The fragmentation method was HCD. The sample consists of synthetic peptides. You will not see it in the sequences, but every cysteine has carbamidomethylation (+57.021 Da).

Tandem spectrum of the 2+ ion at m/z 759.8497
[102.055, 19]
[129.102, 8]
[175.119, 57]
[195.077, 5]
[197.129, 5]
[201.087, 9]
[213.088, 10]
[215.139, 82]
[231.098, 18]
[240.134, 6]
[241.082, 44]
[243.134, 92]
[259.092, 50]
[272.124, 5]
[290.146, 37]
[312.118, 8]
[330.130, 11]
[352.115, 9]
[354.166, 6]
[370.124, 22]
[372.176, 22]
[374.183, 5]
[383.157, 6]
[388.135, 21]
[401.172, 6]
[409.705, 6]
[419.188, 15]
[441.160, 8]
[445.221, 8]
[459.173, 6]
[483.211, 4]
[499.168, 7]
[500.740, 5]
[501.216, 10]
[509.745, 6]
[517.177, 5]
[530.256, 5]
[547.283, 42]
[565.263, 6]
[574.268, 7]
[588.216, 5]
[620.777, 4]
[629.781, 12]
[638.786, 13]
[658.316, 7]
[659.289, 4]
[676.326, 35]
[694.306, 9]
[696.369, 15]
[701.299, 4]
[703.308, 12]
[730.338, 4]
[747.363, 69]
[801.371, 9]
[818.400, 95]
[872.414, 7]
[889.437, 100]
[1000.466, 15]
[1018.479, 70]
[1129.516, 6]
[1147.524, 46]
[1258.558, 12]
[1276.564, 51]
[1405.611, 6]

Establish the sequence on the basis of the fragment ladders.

Taking the precursor at m/z 759.8497 with its charge of 2+, we get a neutral mass of 1517.685 Da.

With water plus a proton (19.018) as the starting point, the y ladder from the C-terminus reads:
y1 175.119: +156.101 = R
y2 290.146: +115.027 = D
y3 419.188: +129.042 = E
y4 547.283: +128.095 = K
y5 676.326: +129.043 = E
y6 747.363: +71.037 = A
y7 818.400: +71.037 = A
y8 889.437: +71.037 = A
y9 1018.479: +129.042 = E
y10 1147.524: +129.045 = E
y11 1276.564: +129.040 = E
y12 1405.611: +129.047 = E
From the last y ion to the whole peptide (MH+): 113.08 = L/I

b series read N-terminus first; origin at a proton (1.007):
b2 243.134: +242.127 = a gap that fits E + L/I, or K + N (order open)
b3 372.176: +129.042 = E
b4 501.216: +129.040 = E
b6 701.299: +200.083 = a gap that fits A + E (order open)

LEEEEAAAEKEDR matches; calculated mass 1517.685 Da. Note that the steps do not separate L from I.

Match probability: 99%
Fragment assignments: [(175.119, "y1 +R"), (290.146, "y2 +D"), (419.188, "y3 +E"), (547.283, "y4 +K"), (676.326, "y5 +E"), (747.363, "y6 +A"), (374.183, "y6++"), (818.400, "y7 +A"), (409.705, "y7++"), (889.437, "y8 +A"), (445.221, "y8++"), (1018.479, "y9 +E"), (509.745, "y9++"), (1147.524, "y10 +E"), (574.268, "y10++"), (1276.564, "y11 +E"), (638.786, "y11++"), (1405.611, "y12 +E"), (703.308, "y12++"), (243.134, "b2 +LE"), (372.176, "b3 +E"), (501.216, "b4 +E"), (701.299, "b6 +EA"), (530.256, "y4-NH3"), (658.316, "y5-H2O"), (730.338, "y6-NH3"), (801.371, "y7-NH3"), (872.414, "y8-NH3"), (1000.466, "y9-H2O"), (500.740, "y9-H2O++"), (1129.516, "y10-H2O"), (565.263, "y10-H2O++"), (1258.558, "y11-H2O"), (629.781, "y11-H2O++"), (694.306, "y12-H2O++"), (354.166, "b3-H2O"), (483.211, "b4-H2O"), (215.139, "a2"), (201.087, "internal EA"), (231.098, "internal EE-CO"), (241.082, "internal EE-H2O"), (259.092, "internal EE"), (272.124, "internal EAA"), (312.118, "internal EEA-H2O"), (330.130, "internal EEA"), (370.124, "internal EEE-H2O"), (388.135, "internal EEE"), (459.173, "internal EEEA"), (517.177, "internal EEEE"), (102.055, "Imm-E")]